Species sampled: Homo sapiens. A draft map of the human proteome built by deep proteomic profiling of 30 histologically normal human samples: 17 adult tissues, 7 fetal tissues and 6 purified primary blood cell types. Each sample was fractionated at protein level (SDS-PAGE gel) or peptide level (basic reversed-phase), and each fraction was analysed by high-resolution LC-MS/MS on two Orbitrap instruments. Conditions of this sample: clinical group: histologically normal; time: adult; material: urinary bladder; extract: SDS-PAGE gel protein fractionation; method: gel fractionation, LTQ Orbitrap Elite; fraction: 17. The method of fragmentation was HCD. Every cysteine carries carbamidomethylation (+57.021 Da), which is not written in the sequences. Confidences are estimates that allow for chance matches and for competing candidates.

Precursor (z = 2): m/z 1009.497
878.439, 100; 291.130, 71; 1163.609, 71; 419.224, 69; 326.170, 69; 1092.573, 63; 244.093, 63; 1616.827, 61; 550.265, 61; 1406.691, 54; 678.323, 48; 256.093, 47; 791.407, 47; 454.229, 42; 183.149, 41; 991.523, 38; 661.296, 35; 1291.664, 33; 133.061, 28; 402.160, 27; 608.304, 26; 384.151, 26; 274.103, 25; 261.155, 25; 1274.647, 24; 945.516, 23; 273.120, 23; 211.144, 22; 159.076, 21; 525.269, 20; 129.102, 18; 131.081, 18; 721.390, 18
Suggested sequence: GTDQPLDQATISLQMGTNK
Reliability: 0.99
Molecular formula: C83H140N24O32S | Bonds covered: 14 of 18 | Protein match: Calponin-1 (CNN1, P51911) | Location: 194-212 | Taxon: Homo sapiens | Measured neutral mass: 2016.979 Da | Order taken from the database: G1-T2, P5-L6, G16-T17, N18-K19
Marked peaks:
* 878.439 = y8+
* 1163.609 = y11+
* 419.224 = y4+
* 326.170 = int. PLD
* 1092.573 = y10+
* 244.093 = int. DQ
* 1616.827 = y15+
* 550.265 = y5+
* 1406.691 = y13+
* 678.323 = y6+
* 256.093 = b3-H2O+
* 791.407 = y7+
* 454.229 = int. DQPL
* 183.149 = int. PL-CO
* 991.523 = y9+
* 661.296 = y6-NH3+
* 1291.664 = y12+
* 402.160 = b4+
* 384.151 = b4-H2O+
* 274.103 = b3+
* 261.155 = y2+
* 1274.647 = y12-NH3+
* 273.120 = int. GTN
* 211.144 = int. PL
* 159.076 = b2+
* 525.269 = int. PLDQA
* 129.102 = y1-H2O+
* 131.081 = a2+